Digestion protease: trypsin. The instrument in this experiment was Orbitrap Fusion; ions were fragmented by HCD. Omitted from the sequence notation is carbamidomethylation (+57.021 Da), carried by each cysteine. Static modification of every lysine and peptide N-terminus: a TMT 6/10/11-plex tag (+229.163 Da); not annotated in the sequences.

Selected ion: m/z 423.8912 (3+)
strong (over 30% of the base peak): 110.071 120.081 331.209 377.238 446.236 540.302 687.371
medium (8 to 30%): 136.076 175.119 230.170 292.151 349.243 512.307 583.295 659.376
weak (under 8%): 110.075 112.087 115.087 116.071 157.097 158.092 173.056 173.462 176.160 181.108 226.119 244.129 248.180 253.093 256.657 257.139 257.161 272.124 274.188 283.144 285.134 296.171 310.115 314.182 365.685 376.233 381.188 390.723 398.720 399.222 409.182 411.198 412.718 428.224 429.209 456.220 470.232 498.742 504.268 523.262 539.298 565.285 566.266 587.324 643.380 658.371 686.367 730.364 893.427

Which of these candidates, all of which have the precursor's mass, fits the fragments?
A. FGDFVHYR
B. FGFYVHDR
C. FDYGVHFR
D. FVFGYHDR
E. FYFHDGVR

FYFHDGVR, option E. Matching b and y ions: 3 for A, 3 for B, 3 for C, 3 for D and 15 for E.

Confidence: 0.99
Fragment matches: 110.071 is immonium H; 540.302 is b2; 331.209 is y3; 377.238 is b1; 446.236 is y4; 120.081 is immonium F; 687.371 is b3; 583.295 is y5; 659.376 is a3; 175.119 is y1; 512.307 is a2; 136.076 is immonium Y; 292.151 is y5^2; 230.170 is whole tag; 349.243 is a1; 253.093 is int. HD; 730.364 is y6; 158.092 is y1-17; 470.232 is b5^2; 429.209 is y4-17; 893.427 is y7; 314.182 is y3-17; 257.161 is y2-17; 283.144 is y5-18^2; 498.742 is b6^2; 428.224 is y4-18; 566.266 is y5-17; 157.097 is int. GV; 272.124 is int. DGV; 112.087 is immonium R-17; 409.182 is int. HDGV; 412.718 is b4^2; 365.685 is y6^2; 285.134 is int. FH; 274.188 is y2; 565.285 is y5-18; 310.115 is int. HDG; 257.139 is int. FH-28; 173.056 is int. DG